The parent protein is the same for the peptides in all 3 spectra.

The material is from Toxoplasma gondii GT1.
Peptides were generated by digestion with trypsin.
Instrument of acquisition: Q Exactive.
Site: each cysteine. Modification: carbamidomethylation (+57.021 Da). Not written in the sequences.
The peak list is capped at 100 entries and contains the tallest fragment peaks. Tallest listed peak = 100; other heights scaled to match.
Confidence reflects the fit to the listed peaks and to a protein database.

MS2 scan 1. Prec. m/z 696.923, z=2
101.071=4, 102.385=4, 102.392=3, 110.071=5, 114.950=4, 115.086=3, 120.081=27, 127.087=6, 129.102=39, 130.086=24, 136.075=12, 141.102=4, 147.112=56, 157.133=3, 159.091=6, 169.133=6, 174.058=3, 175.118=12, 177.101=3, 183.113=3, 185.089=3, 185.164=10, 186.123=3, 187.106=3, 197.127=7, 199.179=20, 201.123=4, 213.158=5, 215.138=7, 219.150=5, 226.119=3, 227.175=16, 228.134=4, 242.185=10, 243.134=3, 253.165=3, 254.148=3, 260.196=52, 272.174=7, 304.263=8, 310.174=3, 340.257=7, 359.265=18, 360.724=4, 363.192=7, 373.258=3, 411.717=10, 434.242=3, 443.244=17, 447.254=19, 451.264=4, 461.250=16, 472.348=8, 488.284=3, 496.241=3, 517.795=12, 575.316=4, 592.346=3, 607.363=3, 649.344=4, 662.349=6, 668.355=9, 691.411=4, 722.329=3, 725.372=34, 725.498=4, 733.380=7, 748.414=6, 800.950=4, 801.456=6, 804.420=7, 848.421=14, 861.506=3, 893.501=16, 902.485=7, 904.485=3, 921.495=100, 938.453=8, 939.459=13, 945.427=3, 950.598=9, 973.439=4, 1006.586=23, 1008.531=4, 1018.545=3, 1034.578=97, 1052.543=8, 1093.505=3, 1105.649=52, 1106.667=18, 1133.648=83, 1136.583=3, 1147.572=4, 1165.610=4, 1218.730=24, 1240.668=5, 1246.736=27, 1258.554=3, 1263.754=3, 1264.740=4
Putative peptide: [Acetyl]-MIRPQGPVLVLK
Estimated confidence: 99%
Peak identities: 921.495 is b8 | 1034.578 is b9 | 1133.648 is b10 | 147.112 is y1 | 1105.649 is a10 | 260.196 is y2 | 129.102 is y1-H2O | 725.372 is b6 | 1246.736 is b11 | 1218.730 is a11 | 130.086 is y1-NH3 | 1006.586 is a9 | 359.265 is y3 | 443.244 is b3 | 461.250 is b8^2 | 893.501 is a8 | 517.795 is b9^2 | 411.717 is b7^2 | 185.164 is internal VL-CO | 242.185 is y2-H2O | 668.355 is b5 | 950.598 is y9 | 472.348 is y4 | 197.127 is internal PV | 363.192 is b6^2 | 804.420 is b7-H2O | 169.133 is internal PV-CO | 213.158 is internal VL | 725.498 is y7 | 101.071 is imm. Q | 254.148 is internal GPV | 174.058 is b1 | 592.346 is internal PQGPVL | 226.119 is internal PQ

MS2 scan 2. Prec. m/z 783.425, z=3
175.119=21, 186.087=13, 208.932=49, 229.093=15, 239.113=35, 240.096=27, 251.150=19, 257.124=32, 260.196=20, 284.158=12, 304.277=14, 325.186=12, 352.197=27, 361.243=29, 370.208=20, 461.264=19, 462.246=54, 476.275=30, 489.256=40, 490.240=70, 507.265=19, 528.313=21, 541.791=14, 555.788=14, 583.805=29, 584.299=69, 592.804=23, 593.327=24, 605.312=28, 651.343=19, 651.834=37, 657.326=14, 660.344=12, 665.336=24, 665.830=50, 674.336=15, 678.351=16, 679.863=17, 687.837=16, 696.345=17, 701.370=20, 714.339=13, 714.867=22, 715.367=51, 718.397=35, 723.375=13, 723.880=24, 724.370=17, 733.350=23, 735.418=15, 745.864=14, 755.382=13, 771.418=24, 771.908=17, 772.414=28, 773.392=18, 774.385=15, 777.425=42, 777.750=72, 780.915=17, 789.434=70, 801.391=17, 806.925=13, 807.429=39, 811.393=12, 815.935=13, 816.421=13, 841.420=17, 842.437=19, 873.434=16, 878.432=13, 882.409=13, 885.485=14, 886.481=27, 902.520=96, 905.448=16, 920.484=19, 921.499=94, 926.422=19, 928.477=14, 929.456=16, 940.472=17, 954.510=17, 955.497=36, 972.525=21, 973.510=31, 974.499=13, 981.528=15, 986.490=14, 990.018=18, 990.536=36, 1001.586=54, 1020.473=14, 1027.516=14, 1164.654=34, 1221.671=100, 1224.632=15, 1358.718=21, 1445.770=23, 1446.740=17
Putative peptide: QQLHPSVISHGYVLALEDTLK
Estimated confidence: 99%
Peak identities: 1221.671 is y11 | 902.520 is y8 | 921.499 is y17^2 | 777.750 is precursor-NH3^3 | 490.240 is b4-NH3 | 789.434 is y7 | 584.299 is b11-NH3^2 | 1001.586 is y9 | 715.367 is b13-NH3^2 | 665.830 is b12-NH3^2 | 777.425 is precursor-H2O^3 | 489.256 is b4-H2O | 807.429 is b15-NH3^2 | 990.536 is b9 | 718.397 is y6 | 239.113 is b2-H2O | 1164.654 is y10 | 257.124 is b2 | 973.510 is b9-NH3 | 476.275 is y4 | 583.805 is b11-H2O^2 | 361.243 is y3 | 605.312 is y5 | 772.414 is b7-H2O | 886.481 is b8-NH3 | 240.096 is b2-NH3 | 352.197 is b3-H2O | 665.336 is b12-H2O^2 | 723.880 is b13^2 | 771.418 is y7-H2O | 1445.770 is y13 | 592.804 is b11^2 | 714.867 is b13-H2O^2 | 972.525 is b9-H2O | 1358.718 is y12 | 701.370 is y6-NH3 | 260.196 is y2 | 370.208 is b3 | 251.150 is internal LH | 507.265 is b4 | 773.392 is b7-NH3 | 990.018 is y18^2 | 771.908 is b14-NH3^2 | 1446.740 is b13 | 679.863 is y12^2 | 674.336 is b12^2 | 981.528 is y18-NH3^2 | 885.485 is b8-H2O | 928.477 is b17-NH3^2 | 555.788 is b10-NH3^2 | 815.935 is b15^2 | 723.375 is y13^2 | 806.925 is b15-H2O^2 | 284.158 is internal PSV

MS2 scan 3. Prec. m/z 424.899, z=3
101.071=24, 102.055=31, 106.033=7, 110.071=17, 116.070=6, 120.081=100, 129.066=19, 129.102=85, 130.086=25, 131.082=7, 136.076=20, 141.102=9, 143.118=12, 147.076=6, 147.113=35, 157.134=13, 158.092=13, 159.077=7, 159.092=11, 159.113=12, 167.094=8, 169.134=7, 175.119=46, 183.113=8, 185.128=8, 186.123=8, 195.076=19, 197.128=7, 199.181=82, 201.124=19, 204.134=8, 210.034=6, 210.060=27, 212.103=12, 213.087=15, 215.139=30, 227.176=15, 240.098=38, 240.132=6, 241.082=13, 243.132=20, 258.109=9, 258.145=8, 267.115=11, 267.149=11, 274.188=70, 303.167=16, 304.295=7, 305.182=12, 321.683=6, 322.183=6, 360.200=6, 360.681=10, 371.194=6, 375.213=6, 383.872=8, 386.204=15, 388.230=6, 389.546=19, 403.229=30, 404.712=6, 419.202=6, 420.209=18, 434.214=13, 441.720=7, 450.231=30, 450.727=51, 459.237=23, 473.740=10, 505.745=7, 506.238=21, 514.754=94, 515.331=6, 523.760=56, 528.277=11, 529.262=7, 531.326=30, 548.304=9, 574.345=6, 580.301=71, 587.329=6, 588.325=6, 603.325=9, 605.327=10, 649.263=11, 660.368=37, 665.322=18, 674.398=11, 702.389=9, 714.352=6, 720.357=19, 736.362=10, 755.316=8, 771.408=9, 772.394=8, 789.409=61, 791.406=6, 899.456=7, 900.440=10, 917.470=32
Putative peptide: LLEQEEKEVR
Estimated confidence: 99%
Peak identities: 514.754 is y8-H2O^2 | 199.181 is a2 | 580.301 is y9^2 | 274.188 is y2 | 789.409 is y6 | 523.760 is y8^2 | 450.727 is y7-NH3^2 | 175.119 is y1 | 660.368 is y5 | 917.470 is y7 | 102.055 is imm. E | 450.231 is y7-H2O^2 | 403.229 is y3 | 215.139 is internal LE-CO | 531.326 is y4 | 101.071 is imm. Q | 459.237 is y7^2 | 243.132 is internal LE | 386.204 is y3-NH3 | 227.176 is b2 | 158.092 is y1-NH3 | 900.440 is y7-NH3 | 258.145 is internal EK | 899.456 is y7-H2O | 240.132 is internal EK-H2O | 371.194 is internal LEQ | 321.683 is y5-H2O^2
Apparently also in the isolation window: QEFFDGKDGTK [z=3] - 147.113 is y1 | 258.109 is b2 | 305.182 is y3 | 420.209 is y4 | 548.304 is y5 | 605.327 is y6 | 720.357 is y7

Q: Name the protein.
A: T-complex protein 1 subunit gamma (TGGT1_205440, A0A125YIY0).

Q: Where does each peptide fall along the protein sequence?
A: MIRPQGPVLVLK (1-12), QQLHPSVISHGYVLALEDTLK (117-137), LLEQEEKEVR (270-279).

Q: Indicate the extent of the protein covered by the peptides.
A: The sequence coverage is 43 of 556 residues, equal to 8%.